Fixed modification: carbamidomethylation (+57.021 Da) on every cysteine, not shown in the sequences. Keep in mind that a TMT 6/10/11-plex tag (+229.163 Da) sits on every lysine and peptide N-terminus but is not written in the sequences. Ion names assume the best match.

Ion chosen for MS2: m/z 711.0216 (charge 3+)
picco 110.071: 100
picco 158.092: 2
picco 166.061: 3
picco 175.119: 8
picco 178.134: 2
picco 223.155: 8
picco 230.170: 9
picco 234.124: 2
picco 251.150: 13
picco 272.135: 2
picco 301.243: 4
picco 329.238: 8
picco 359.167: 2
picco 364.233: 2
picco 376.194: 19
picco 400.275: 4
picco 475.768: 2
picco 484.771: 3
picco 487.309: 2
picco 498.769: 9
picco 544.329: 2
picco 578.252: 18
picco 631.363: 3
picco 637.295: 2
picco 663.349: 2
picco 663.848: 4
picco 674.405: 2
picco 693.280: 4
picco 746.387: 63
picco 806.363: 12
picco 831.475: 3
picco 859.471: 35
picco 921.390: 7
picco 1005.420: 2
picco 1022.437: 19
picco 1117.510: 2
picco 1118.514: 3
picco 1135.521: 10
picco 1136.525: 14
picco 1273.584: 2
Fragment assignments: y1 175.119 | y3 376.194 | y5 578.252 | y6 693.280 | y7 806.363 | y8 921.390 | y9 1022.437 | y10 1135.521 | b1 329.238 | b2 400.275 | b3 487.309 | b4 544.329 | b5 631.363 | b6 746.387 | b7 859.471 | b8++ 498.769 | b11++ 663.349 | y1-NH3 158.092 | y2-NH3 272.135 | y3-NH3 359.167 | y9-NH3 1005.420 | y10-H2O 1117.510 | a1 301.243 | a7 831.475 | LH-CO internal 223.155 | LH internal 251.150 | LHL internal 364.233 | imm. H 110.071 | cleaved tag 230.170 | y10-H2O iso1 1118.514 | y10 iso1 1136.525
Top candidate: VASGSDLHLTDIDSDSNR
Certainty: confident
Theoretical neutral mass: 2130.0392 Da; Error: +1.8 ppm; Intensity explained: 95%; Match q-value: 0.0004; Measured neutral mass: 2130.043 Da

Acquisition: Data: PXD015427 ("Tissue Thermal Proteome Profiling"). The sample was taken from Rattus norvegicus. Cleaved with trypsin. Fragmentation by HCD; spectra measured on Q Exactive.